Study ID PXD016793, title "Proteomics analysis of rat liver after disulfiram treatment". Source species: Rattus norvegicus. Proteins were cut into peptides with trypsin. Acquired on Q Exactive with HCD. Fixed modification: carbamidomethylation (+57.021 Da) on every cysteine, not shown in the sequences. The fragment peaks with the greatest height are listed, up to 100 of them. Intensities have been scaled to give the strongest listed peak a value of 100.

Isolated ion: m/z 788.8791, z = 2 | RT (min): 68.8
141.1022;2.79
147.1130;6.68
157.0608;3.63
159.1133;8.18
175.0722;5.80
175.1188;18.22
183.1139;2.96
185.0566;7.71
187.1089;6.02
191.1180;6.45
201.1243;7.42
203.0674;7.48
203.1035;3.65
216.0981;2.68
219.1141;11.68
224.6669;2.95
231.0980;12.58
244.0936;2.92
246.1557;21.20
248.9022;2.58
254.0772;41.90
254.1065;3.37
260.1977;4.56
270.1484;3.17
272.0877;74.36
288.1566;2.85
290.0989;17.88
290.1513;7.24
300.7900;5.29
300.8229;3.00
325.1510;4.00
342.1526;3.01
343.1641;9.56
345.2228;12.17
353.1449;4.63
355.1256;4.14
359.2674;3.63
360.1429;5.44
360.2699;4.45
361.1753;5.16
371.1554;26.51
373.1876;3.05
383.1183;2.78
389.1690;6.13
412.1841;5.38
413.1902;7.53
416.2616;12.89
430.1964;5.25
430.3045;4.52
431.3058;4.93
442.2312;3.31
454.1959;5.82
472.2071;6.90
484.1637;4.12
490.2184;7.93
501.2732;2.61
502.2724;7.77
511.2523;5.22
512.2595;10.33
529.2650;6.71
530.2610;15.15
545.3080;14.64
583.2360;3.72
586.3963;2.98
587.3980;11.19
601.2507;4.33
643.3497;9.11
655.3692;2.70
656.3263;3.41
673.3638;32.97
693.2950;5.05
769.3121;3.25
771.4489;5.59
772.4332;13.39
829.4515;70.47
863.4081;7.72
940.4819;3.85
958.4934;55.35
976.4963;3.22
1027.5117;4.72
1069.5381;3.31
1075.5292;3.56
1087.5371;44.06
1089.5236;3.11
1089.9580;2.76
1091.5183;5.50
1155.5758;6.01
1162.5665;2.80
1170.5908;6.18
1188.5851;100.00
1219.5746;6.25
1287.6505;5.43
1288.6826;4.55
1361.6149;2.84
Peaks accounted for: 175.1188 y1, 246.1557 y2, 345.2228 y3, 416.2616 y4, 545.3080 y5, 673.3638 y6, 772.4332 y7, 829.4515 y8, 958.4934 y9, 1087.5371 y10, 1188.5851 y11, 1287.6505 y12, 203.0674 b2, 290.0989 b3, 389.1690 b4, 490.2184 b5, 940.4819 y9-18, 1069.5381 y10-18, 185.0566 b2-18, 272.0877 b3-18, 371.1554 b4-18, 472.2071 b5-18, 601.2507 b6-18, 175.0722 a2, 159.1133 SV-28 internal, 183.1139 VT-18 internal, 187.1089 SV internal, 201.1243 VT internal, 203.1035 TE-28 internal, 231.0980 TE internal, 288.1566 SVT internal, 360.1429 TEE internal
Candidate peptides:
  DSSVTEEGVQEAVAR	almost certain, 99%
Error: +3.8 ppm; Intensity explained: 64%; Cleavages seen: 13 of 14; Protein: Malonyl-CoA-acyl carrier protein transacylase (Mcat, D3ZPF2); Position in protein: 39-53; Organism: Rattus norvegicus; Measured neutral mass: 1575.744 Da; Order not fixed by the main ion series: D1-S2